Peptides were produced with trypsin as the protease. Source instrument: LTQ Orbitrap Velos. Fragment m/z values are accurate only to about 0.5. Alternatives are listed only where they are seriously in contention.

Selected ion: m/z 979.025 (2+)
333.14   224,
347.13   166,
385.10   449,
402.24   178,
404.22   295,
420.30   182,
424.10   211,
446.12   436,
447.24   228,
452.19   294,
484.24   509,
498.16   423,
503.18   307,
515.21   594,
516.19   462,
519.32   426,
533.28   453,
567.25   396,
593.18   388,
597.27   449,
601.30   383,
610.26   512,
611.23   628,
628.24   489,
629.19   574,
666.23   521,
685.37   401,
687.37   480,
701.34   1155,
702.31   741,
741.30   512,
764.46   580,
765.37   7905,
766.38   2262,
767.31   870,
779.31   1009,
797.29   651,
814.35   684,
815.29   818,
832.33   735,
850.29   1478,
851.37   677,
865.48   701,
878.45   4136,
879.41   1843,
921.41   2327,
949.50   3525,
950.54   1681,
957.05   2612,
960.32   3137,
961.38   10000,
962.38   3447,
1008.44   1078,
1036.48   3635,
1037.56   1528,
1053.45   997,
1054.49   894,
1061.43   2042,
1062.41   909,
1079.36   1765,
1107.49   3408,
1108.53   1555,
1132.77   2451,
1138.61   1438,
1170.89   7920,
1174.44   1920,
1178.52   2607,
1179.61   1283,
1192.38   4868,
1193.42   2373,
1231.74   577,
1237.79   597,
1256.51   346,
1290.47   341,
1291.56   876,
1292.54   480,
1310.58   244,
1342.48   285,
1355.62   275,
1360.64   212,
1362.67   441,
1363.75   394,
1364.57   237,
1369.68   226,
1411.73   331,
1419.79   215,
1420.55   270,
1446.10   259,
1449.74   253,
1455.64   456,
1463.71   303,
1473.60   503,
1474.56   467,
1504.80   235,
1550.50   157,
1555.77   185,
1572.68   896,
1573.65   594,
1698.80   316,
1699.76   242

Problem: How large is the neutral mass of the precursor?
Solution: 1956.035 Da = 2 × (m/z − 1.00728).

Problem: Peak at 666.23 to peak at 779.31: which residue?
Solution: For a gap of 113.08, the match is leucine or isoleucine (L/I), with residue mass 113.08.

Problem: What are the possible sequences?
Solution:
1) YAIC(cam)SALAASALPALVM(ox)SK(+4) - secure

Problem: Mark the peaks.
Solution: y7 (765.37) | b12 (1192.38) | y8 (878.45) | y10 (1036.48) | y9 (949.50) | y11 (1107.49) | y12 (1178.52) | b12 M+1 (1193.42) | b9 (921.41) | y7 M+1 (766.38) | b11-H2O (1061.43) | b12-H2O (1174.44) | y8 M+1 (879.41) | b11 (1079.36) | y9 M+1 (950.54) | y11 M+1 (1108.53) | y10 M+1 (1037.56) | b8 (850.29) | y12 M+1 (1179.61) | b10 (1008.44) | b7 (779.31) | b11-H2O M+1 (1062.41) | b16 (1572.68) | y13 (1291.56) | b8-H2O (832.33) | b8 M+1 (851.37) | b16 M+1 (1573.65) | b6 (666.23) | y4 (484.24) | b15 (1473.60) | y13 M+1 (1292.54) | b15 M+1 (1474.56) | b15-H2O (1455.64) | y3 (385.10) | y5 (597.27) | y14 (1362.67) | y14 M+1 (1363.75) | b14-H2O (1342.48) | y15 (1449.74) | b14 (1360.64)

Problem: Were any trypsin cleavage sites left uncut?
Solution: No missed sites.

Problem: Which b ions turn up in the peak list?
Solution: b6, b7, b8, b9, b10, b11, b12, b14, b15 and b16.

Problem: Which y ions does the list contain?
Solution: y3, y4, y5, y7, y8, y9, y10, y11, y12, y13, y14 and y15.